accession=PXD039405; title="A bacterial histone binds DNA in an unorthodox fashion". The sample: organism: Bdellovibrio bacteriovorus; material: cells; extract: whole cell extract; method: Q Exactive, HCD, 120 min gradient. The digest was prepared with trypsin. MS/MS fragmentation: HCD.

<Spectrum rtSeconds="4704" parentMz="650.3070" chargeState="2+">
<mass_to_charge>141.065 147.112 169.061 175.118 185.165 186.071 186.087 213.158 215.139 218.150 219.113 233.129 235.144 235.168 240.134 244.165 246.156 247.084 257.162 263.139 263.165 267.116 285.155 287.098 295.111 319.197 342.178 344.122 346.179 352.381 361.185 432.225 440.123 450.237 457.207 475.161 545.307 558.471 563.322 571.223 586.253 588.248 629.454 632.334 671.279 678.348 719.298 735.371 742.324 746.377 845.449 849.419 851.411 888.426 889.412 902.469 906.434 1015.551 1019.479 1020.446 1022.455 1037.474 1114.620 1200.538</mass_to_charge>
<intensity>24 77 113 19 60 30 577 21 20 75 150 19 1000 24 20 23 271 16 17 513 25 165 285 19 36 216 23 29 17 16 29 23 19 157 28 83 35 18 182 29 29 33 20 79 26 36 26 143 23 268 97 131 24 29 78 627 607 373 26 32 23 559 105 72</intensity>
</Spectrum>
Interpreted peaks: y1 = 147.11; y2 = 218.15; y3 = 319.20; y4 = 450.24; y5 = 563.32; y6 = 678.35; y7 = 735.37; y8 = 849.42; y9 = 906.43; y10 = 1037.47; y11 = 1200.54; b2 = 263.14; y4-H2O = 432.23; y5-H2O = 545.31; y9-H2O = 888.43; y9-NH3 = 889.41; y10-NH3 = 1020.45; a2 = 235.14; YM-CO internal = 267.12; NGD internal = 287.10; YM internal = 295.11; GNGD internal = 344.12; IMT internal = 346.18
Suggested sequence: VYMGNGDIMTAK (high)
PTMs: none
Elemental formula: C55H90N14O18S2
Monoisotopic mass: 1298.5999 Da
Error: -0.3 ppm
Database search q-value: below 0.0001
Species: Bdellovibrio bacteriovorus
Neutral mass: 1298.599 Da
Order not shown by the fragments: none
Apparently also in the isolation window: GQVIGVNSAIDAR (2+, m/z 650.35): y1 = 175.12; b2 = 186.09; y2 = 246.16; b3 = 285.16; y3 = 361.19; y6 = 632.33; y7 = 746.38; y8 = 845.45; y9 = 902.47; y10 = 1015.55; y11 = 1114.62